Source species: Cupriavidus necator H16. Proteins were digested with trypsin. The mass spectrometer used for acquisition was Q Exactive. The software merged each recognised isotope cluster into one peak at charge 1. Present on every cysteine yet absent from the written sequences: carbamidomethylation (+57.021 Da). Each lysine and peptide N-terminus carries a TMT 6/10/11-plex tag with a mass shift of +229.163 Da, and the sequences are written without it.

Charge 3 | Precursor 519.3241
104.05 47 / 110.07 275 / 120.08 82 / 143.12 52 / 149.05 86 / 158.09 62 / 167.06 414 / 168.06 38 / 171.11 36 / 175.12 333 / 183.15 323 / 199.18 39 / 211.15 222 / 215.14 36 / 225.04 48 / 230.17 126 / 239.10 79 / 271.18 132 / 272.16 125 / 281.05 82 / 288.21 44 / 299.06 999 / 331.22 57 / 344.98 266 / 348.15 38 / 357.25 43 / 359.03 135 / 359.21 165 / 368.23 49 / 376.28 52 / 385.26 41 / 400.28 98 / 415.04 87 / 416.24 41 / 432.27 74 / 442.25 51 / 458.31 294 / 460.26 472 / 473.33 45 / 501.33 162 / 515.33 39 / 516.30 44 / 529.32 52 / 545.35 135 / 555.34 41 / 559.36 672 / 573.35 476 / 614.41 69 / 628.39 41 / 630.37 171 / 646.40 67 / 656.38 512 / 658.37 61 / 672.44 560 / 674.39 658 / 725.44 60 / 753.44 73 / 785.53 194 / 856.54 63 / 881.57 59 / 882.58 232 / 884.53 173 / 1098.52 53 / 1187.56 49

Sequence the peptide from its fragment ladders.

The precursor at m/z 519.3241, charge 3+, has a neutral mass of 1554.950 Da.

y series read C-terminus first; origin at water plus a proton (19.018):
y1 175.12: +156.10 = R
y2 288.21: +113.09 = L/I
y4 458.31: +170.10 = possibly A + V, or G + L/I
y5 559.36: +101.05 = T
y6 672.44: +113.08 = L/I
y7 785.53: +113.09 = L/I
y8 882.58: +97.05 = P
From: last y ion; to: whole peptide (MH+); difference: 673.38 = an open gap

The b ladder begins at 1.007 (a proton) and is read from the N-terminus:
b1 359.21: +358.20 = E with the terminal +229.16
b2 460.26: +101.05 = T
b3 573.35: +113.09 = L/I
b4 674.39: +101.04 = T
b6 884.53: +210.14 = possibly L/I + P

From these steps alone: ETLTPLLT(170.10 Da)LR. L stands for leucine or isoleucine, which have the same mass.

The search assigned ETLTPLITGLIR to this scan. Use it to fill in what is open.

The gap of 170.10 is GL, calculated 170.106.
Calculated mass 1554.955 Da; observed 1554.950 Da.

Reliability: 0.99
Peak assignments:
- int. GL-CO, 143.12
- y1-NH3+, 158.09
- int. GL, 171.11
- y1+, 175.12
- int. PL-CO, 183.15
- int. PL, 211.15
- int. TL, 215.14
- intact tag, 230.17
- y2-NH3+, 271.18
- int. ITG, 272.16
- y2+, 288.21
- a1+, 331.22
- b1+, 359.21
- a2+, 432.27
- b2-H2O+, 442.25
- y4+, 458.31
- b2+, 460.26
- a3+, 545.35
- b3-H2O+, 555.34
- y5+, 559.36
- b3+, 573.35
- a4+, 646.40
- b4-H2O+, 656.38
- y6+, 672.44
- b4+, 674.39
- b5-H2O+, 753.44
- y7+, 785.53
- a6+, 856.54
- y8+, 882.58
- b6+, 884.53